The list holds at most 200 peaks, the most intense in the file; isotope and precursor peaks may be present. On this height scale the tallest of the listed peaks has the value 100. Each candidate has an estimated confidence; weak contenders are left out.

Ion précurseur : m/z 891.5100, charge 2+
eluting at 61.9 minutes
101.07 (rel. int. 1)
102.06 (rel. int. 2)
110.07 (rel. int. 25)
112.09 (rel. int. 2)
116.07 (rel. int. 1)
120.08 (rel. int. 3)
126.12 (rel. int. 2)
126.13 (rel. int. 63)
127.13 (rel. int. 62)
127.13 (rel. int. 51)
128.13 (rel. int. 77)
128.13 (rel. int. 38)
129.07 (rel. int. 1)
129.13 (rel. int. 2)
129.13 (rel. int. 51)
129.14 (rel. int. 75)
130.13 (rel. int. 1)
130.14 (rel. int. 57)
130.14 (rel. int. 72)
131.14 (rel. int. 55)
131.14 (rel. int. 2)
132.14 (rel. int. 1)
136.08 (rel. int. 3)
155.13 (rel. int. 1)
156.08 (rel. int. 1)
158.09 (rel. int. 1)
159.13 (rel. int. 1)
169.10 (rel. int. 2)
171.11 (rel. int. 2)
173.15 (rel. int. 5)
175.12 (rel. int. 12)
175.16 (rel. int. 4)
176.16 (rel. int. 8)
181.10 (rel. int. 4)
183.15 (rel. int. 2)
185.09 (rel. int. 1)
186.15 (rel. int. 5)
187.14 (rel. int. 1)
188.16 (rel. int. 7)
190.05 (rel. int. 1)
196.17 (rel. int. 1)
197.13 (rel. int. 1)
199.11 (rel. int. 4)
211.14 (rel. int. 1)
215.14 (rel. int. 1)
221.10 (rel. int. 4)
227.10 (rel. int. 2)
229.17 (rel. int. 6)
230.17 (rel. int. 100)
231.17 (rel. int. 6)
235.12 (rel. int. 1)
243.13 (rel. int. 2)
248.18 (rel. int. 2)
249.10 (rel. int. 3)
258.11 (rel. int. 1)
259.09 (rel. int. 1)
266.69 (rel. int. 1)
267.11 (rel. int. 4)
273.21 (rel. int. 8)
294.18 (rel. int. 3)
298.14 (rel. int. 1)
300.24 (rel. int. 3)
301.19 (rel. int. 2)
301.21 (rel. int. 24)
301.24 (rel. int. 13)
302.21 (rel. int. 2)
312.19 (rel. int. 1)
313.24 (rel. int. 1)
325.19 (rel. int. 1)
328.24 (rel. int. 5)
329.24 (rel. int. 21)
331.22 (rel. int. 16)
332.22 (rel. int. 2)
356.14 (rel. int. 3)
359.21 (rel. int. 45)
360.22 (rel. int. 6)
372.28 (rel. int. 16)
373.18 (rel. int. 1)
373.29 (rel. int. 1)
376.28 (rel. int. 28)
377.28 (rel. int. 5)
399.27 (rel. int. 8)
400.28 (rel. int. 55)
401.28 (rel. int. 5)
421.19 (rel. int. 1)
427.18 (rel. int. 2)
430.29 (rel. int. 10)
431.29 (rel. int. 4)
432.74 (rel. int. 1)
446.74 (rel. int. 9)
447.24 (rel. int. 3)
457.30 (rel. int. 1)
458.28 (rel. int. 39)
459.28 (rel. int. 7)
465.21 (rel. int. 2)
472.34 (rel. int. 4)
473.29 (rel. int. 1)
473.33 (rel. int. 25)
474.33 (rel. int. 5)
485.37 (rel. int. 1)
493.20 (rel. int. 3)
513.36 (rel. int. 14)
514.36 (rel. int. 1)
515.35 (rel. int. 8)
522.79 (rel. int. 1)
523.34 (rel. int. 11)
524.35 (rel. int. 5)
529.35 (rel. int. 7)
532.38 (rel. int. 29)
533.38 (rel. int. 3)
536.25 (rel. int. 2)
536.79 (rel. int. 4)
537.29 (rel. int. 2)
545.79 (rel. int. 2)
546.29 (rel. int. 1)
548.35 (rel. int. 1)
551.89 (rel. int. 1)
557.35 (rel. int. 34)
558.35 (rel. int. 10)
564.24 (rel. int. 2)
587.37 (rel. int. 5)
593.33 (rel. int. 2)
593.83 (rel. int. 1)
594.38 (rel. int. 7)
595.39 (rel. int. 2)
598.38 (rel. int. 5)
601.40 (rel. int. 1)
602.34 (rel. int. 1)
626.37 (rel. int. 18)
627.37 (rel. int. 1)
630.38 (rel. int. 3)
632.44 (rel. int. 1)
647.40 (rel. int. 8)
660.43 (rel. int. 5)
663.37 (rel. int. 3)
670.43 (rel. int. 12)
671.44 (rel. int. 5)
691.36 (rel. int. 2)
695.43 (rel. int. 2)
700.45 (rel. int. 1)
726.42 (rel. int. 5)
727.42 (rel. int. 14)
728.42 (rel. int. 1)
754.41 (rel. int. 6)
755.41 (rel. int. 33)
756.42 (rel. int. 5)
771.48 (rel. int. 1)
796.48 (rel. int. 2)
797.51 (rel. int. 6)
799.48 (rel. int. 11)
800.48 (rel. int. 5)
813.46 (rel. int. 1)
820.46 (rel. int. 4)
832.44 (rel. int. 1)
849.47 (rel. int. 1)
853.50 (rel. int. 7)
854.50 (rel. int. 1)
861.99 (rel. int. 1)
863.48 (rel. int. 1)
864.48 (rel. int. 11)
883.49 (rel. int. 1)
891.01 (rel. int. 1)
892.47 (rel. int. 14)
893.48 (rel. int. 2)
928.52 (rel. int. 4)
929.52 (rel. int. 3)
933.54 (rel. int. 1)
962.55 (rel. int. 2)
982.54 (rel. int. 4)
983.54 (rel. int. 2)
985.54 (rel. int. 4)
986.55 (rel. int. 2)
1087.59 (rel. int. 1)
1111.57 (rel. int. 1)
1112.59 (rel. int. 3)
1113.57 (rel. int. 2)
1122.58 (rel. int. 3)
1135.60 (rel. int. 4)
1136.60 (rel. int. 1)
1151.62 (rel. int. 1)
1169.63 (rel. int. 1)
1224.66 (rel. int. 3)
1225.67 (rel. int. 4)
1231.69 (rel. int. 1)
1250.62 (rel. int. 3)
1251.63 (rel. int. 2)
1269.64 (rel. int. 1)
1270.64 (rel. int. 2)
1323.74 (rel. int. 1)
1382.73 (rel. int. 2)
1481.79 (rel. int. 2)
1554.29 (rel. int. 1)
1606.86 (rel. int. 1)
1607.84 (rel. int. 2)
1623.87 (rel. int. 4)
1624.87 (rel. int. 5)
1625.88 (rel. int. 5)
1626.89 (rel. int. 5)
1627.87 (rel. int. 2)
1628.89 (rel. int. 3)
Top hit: (tmt)-AVLFC(cam)LSDDK(tmt)R
Estimated confidence: confident, 99%
Modifications: a TMT 6/10/11-plex tag on the N-terminus, carbamidomethylation on C5 and a TMT 6/10/11-plex tag on K10
Matched intensity: 56%
Bond coverage: 9 of 10
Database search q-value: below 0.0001
Organism: Mus musculus
Peak labels: 112.09 -> R-17 immonium | 120.08 -> F immonium | 126.12 -> tag reporter | 126.13 -> tag reporter | 127.13 -> tag reporter | 127.13 -> tag reporter | 128.13 -> tag reporter | 128.13 -> tag reporter | 129.13 -> tag reporter | 129.13 -> tag reporter | 129.14 -> tag reporter | 130.13 -> tag reporter | 130.14 -> tag reporter | 130.14 -> tag reporter | 131.14 -> tag reporter | 131.14 -> tag reporter | 132.14 -> tag reporter M+1 | 158.09 -> y_1-17 | 175.12 -> y_1 | 230.17 -> intact tag | 231.17 -> intact tag M+1 | 273.21 -> a_1 | 301.21 -> b_1 | 302.21 -> b_1 M+1 | 372.28 -> a_2 | 373.29 -> a_2 M+1 | 400.28 -> b_2 | 401.28 -> b_2 M+1 | 421.19 -> int LFC(cam) | 485.37 -> a_3 | 513.36 -> b_3 | 514.36 -> b_3 M+1 | 515.35 -> y_2-17 | 532.38 -> y_2 | 533.38 -> y_2 M+1 | 630.38 -> y_3-17 | 632.44 -> a_4 | 647.40 -> y_3 | 660.43 -> b_4 | 820.46 -> b_5 | 832.44 -> y_5-17 | 933.54 -> b_6 | 962.55 -> y_6 | 1122.58 -> y_7 | 1135.60 -> b_8 | 1136.60 -> b_8 M+1 | 1250.62 -> b_9 | 1251.63 -> b_9 M+1 | 1269.64 -> y_8 | 1270.64 -> y_8 M+1 | 1382.73 -> y_9 | 1481.79 -> y_10

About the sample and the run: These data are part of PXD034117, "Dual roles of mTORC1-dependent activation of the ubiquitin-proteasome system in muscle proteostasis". The sample material stems from Mus musculus. Proteomics of mouse muscle with chronic mTORC1 stimulation through muscle-specific Tsc1 deletion, with or without PKB/Akt stimulation, compared with controls. The study tests how mTORC1 drives ubiquitin-proteasome system stimulation and muscle atrophy. Sample conditions: material: skeletal muscle. Proteins were digested with trypsin. The data come from Q Exactive HF.